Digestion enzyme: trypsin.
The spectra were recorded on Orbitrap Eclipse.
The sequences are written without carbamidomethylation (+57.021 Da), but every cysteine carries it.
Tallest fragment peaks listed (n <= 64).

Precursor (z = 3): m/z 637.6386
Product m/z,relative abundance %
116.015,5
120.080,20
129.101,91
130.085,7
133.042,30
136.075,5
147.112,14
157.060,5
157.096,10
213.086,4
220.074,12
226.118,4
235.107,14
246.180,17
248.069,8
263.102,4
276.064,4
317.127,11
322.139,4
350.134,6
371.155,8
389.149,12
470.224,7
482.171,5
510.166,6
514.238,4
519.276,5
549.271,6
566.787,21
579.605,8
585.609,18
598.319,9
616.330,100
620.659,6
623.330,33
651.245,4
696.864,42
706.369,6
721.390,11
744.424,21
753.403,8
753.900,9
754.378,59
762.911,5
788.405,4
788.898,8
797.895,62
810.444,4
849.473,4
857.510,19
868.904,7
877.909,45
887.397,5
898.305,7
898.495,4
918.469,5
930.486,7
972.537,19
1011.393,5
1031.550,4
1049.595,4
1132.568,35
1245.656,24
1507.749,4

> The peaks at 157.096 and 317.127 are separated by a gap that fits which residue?
Here the gap is 160.031, a match for cysteine (C) with carbamidomethylation with its residue mass of 160.031.

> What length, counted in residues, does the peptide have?
Length: 17 residues.

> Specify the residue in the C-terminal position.
Residue: lysine (K).

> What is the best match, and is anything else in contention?
GVCSN[Deamidated]FLCDLKPGSEVK 0.99

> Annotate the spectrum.
120.08 Imm-F, 129.10 a2, 130.09 y1-NH3, 133.04 Imm-C(cam), 147.11 y1, 157.10 b2, 220.07 int(CS-CO), 235.11 int(N[Deamidated]F-CO), 246.18 y2, 248.07 int(CS), 263.10 int(N[Deamidated]F), 276.06 int(CD), 317.13 b3, 350.13 int(SN[Deamidated]F), 371.16 int(PGSE), 389.15 int(LCD), 470.22 int(PGSEV), 510.17 int(CSN[Deamidated]F), 519.28 y5, 566.79 y10 2+, 585.61 y15 3+, 598.32 y6-H2O, 616.33 y6, 623.33 y11 2+, 696.86 y12 2+, 744.42 y7, 754.38 y13 2+, 797.90 y14 2+, 857.51 y8, 868.90 y15-H2O 2+, 877.91 y15 2+, 972.54 y9, 1132.57 y10, 1245.66 y11, 1507.75 y13